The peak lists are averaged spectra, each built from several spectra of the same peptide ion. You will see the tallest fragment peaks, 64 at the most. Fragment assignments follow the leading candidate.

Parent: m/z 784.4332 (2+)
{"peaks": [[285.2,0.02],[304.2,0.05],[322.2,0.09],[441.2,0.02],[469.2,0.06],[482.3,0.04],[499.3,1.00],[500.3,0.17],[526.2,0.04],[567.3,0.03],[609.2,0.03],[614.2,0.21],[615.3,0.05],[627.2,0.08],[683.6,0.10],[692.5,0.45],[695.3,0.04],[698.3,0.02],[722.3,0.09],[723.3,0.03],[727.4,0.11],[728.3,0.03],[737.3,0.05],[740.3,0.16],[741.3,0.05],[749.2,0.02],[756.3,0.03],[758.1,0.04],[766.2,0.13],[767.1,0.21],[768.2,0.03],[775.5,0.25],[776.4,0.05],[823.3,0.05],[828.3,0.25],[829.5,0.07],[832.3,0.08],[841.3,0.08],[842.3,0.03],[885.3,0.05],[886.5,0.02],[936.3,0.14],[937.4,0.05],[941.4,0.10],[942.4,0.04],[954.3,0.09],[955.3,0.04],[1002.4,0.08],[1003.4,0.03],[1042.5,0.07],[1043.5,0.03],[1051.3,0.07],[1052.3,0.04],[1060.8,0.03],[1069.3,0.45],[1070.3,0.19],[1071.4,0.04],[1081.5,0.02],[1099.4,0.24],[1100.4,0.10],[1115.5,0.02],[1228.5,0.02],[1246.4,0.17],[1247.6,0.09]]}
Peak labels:
| m/z | ion |
|---|---|
| 499.3 | y4 |
| 692.5 | y12^2 |
| 1069.3 | b10 |
| 775.5 | precursor-H2O^2 |
| 828.3 | y7 |
| 1099.4 | y10 |
| 614.2 | y5 |
| 1070.3 | b10 isotope |
| 500.3 | y4 isotope |
| 1246.4 | y11 |
| 740.3 | b7 |
| 936.3 | b9-H2O |
| 727.4 | y6 |
| 941.4 | y8 |
| 1100.4 | y10 isotope |
| 954.3 | b9 |
| 1247.6 | y11 isotope |
| 722.3 | b7-H2O |
| 322.2 | b3 |
| 841.3 | b8 |
| 627.2 | b6 |
| 1051.3 | b10-H2O |
| 1042.5 | y9 |
| 469.2 | b4 |
| 937.4 | b9-H2O isotope |
| 304.2 | b3-H2O |
| 741.3 | b7 isotope |
| 615.3 | y5 isotope |
| 823.3 | b8-H2O |
| 942.4 | y8 isotope |
| 1052.3 | b10-H2O isotope |
| 526.2 | b5 |
| 955.3 | b9 isotope |
| 728.3 | y6 isotope |
| 609.2 | b6-H2O |
| 723.3 | b7-H2O isotope |
| 842.3 | b8 isotope |
| 1043.5 | y9 isotope |
| 441.2 | a4 |
| 1081.5 | y10-H2O |
| 1228.5 | y11-H2O |
Suggested sequence: ALHFGTLTIDPINR - secure
Chemical formula: C71H114N20O20
Monoisotopic mass: 1566.8518 Da
Share of listed intensity explained: 81%
Protein match: Transcriptional regulatory protein RstA (rstA, P52108)
Residues: 138-151
Order not shown by the fragments: A1-L2, P11-R14

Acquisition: Organism(s): Escherichia coli. Fragmentation | CID. Fragment m/z values are accurate only to about 0.5.